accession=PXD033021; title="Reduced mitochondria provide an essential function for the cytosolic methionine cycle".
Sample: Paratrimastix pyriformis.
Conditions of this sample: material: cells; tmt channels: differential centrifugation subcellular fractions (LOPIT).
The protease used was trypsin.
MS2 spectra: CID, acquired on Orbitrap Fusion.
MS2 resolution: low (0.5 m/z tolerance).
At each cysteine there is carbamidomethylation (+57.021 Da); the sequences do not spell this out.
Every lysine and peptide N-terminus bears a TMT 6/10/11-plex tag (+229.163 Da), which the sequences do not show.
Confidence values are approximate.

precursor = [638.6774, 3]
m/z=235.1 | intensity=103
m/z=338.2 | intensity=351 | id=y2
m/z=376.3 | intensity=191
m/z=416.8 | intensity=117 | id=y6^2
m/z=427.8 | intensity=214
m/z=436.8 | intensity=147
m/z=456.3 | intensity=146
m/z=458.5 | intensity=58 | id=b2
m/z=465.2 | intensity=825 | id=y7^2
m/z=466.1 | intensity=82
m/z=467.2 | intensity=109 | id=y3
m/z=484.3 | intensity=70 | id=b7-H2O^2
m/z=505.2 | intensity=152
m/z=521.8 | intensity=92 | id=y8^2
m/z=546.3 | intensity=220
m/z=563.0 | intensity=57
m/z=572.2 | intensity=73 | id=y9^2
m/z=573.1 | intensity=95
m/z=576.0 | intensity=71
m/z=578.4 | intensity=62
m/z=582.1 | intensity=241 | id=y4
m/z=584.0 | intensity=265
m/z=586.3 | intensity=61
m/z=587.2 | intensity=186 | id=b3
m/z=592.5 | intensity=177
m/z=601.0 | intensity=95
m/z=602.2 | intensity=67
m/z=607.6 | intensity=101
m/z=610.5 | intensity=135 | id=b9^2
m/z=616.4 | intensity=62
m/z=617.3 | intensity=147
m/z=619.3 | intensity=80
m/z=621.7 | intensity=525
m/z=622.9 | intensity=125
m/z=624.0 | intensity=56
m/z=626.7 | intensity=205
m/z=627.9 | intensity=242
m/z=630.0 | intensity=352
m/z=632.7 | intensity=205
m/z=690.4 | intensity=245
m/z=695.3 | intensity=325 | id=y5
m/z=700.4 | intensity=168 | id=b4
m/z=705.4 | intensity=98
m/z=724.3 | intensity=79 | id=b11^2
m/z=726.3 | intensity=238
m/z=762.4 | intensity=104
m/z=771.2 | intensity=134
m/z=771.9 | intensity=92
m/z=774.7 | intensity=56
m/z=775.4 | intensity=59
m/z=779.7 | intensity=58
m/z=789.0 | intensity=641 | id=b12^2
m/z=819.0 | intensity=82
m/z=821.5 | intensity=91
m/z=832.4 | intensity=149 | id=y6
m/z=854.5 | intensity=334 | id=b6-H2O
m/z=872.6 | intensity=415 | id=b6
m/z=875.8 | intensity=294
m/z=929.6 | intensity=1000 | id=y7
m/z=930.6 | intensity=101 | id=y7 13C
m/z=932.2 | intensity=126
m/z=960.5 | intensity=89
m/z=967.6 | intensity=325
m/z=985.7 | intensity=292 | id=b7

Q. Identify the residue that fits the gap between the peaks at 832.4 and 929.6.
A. The gap equals 97.2 and corresponds to proline (P), which has a residue mass of 97.1.

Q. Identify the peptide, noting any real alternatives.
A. VEELATLPHIDEYR
Assignment confidence: 99%
Other candidates: none in contention

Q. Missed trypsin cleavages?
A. No site was missed.

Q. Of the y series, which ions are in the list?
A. y2, y3, y4, y5, y6, y7, y8 and y9.

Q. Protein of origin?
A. Serine/threonine-protein phosphatase (PAPYR_3750, A0ABQ8UTG4), residues 1474 to 1487.